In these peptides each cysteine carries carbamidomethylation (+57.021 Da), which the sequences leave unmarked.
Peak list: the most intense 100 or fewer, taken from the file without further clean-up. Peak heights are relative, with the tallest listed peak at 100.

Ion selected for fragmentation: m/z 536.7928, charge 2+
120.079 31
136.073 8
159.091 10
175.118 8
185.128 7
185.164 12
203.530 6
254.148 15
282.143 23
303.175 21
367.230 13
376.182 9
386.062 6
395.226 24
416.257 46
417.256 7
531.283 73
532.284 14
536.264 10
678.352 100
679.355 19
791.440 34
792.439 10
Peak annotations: 120.079 -> immonium F | 175.118 -> y1+ | 254.148 -> a3+ | 282.143 -> b3+ | 303.175 -> y3+ | 367.230 -> a4+ | 376.182 -> int(LFD) | 395.226 -> b4+ | 416.257 -> y4+ | 417.256 -> y4+ isotope | 531.283 -> y5+ | 532.284 -> y5+ isotope | 678.352 -> y6+ | 679.355 -> y6+ isotope | 791.440 -> y7+ | 792.439 -> y7+ isotope
Top candidate: (pyro)-QAVLFDLGAR
Certainty: near certain
PTMs: cyclisation to pyroglutamate on the N-terminus
Chemical formula: C49H77N13O14
Precursor mass error: -0.2 ppm
Explained intensity: 88%
Cleavages seen: 6 of 9
Precursor neutral mass: 1071.571 Da
Stretches of unproven order: Q1-V3, G8-A9

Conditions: Proteolysis: trypsin. The instrument in this experiment was Orbitrap Exploris 480; ions were fragmented by HCD.